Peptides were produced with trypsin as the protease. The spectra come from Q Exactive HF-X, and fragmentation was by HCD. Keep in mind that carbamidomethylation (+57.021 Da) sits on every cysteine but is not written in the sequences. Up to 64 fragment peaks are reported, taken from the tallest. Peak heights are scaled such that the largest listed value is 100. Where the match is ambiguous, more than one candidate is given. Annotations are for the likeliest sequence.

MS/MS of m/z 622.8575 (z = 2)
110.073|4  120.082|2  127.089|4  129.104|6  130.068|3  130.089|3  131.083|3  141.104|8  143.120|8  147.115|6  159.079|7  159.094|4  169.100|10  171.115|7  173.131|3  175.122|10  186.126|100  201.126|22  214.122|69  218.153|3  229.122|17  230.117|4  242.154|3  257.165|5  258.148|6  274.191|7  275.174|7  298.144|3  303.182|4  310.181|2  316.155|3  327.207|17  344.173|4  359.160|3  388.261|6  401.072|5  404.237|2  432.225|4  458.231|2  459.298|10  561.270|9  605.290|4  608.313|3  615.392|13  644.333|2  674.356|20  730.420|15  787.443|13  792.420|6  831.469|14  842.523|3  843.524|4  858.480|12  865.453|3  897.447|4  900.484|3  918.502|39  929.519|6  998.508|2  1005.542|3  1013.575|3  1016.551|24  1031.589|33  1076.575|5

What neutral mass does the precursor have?
1243.700 Da. Working: subtract the proton mass 1.00728 from the m/z, then multiply by 2.

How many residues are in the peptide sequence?
It contains 12 residues.

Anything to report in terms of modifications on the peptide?
Yes, specifically deamidation on N6.

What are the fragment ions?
{"y1-H2O": 129.104, "y1-NH3": 130.089, "int VA-CO": 143.120, "y1": 147.115, "int VA": 171.115, "int IS-CO": 173.131, "a2": 186.126, "int IS": 201.126, "b2": 214.122, "int IQ": 242.154, "y2-H2O": 257.165, "y2-NH3": 258.148, "y2": 275.174, "b3-NH3": 310.181, "b3": 327.207, "y3": 388.261, "y4": 459.298, "y6": 615.392, "y7": 730.420, "y8": 831.469, "y9-H2O": 900.484, "y9": 918.502, "y10-H2O": 1013.575, "y10": 1031.589}

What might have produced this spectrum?
NVISTN[+0.9840]GVAIQK
Reliability: 99%

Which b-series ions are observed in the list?
b2 and b3.